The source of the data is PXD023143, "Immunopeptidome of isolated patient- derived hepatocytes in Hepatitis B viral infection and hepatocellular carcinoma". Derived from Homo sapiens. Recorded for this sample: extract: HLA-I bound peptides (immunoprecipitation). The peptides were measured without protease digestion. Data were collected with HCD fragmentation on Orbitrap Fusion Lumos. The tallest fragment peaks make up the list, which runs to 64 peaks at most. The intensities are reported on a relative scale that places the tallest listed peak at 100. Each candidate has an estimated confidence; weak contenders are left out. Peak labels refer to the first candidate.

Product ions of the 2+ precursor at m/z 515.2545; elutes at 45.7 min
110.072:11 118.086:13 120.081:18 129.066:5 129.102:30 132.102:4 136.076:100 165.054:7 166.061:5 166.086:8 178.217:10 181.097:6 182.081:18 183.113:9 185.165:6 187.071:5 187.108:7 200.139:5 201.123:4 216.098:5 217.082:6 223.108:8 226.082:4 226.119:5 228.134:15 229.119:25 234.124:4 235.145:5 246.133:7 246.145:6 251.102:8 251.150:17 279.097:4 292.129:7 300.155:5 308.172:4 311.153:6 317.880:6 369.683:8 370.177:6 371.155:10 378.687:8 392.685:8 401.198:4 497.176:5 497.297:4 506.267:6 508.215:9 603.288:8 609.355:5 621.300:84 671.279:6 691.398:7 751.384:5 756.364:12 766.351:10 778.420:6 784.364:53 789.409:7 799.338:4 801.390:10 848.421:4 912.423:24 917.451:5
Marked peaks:
110.072	imm. H
118.086	y1+
136.076	imm. Y
217.082	TD internal
228.134	y2-H2O+
229.119	y2-NH3+
246.145	y2+
251.102	DY-CO internal
251.150	b2+
279.097	DY internal
292.129	YQ internal
308.172	b3+
311.153	b6++
371.155	GPTD internal
392.685	b7++
603.288	b6-H2O+
621.300	b6+
756.364	a7+
766.351	b7-H2O+
784.364	b7+
912.423	b8+
Peptide candidates:
  IHGPTDYQV, 99%
Chemical formula: C46H68N12O15
Precursor mass error: +1.7 ppm
Bonds covered: 5 of 8
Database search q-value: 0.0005
Measured neutral mass: 1028.494 Da
Residues the ladder does not order: I1-H2, P4-D6